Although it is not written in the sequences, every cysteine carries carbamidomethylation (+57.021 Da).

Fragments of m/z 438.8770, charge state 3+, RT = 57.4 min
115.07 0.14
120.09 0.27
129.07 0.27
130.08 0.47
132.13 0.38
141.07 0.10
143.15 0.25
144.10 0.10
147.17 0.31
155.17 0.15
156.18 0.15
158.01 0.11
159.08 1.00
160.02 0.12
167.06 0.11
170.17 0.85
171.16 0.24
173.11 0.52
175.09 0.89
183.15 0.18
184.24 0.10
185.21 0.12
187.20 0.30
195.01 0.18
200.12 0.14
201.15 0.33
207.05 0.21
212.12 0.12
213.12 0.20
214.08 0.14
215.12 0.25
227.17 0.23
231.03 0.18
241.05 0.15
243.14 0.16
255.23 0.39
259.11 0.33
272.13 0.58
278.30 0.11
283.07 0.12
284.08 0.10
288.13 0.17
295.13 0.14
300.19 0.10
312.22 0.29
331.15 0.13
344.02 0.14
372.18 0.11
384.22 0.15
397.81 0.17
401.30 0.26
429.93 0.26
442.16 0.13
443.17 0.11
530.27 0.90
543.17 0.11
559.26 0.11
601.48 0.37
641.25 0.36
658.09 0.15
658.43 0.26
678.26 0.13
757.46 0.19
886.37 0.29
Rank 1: WIEEVQSMHR, 99%
Chemical formula: C57H87N17O17S
Theoretical neutral mass: 1313.6187 Da
Precursor error: -7.2 ppm
Cleavages seen: 7 of 9
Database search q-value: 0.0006
From protein: Uncharacterized protein (AB1Y20_006965, A0AB34J1V7)
Residues: 951-960
Species: Prymnesium parvum
Neutral mass: 1313.609 Da
Order not fixed by the main ion series: W1-I2, S7-M8
Assignments: imm W (159.08), y1 (175.09), a2 (272.13), y2-NH3 (295.13), b2 (300.19), y2 (312.22), b6-H2O++ (384.22), a3 (401.30), y4 (530.27), y5 (658.43), y6 (757.46), y7 (886.37)

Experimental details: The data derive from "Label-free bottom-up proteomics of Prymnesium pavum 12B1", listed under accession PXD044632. Organism: Prymnesium parvum. The sample: strain: 12B1; material: lyophilized cell pellet; extract: tryptic peptides (urea/SDS lysate). The proteins had been digested by trypsin. Acquisition: HCD on Orbitrap Fusion. Low-resolution MS/MS; allow 0.5 m/z on fragment masses.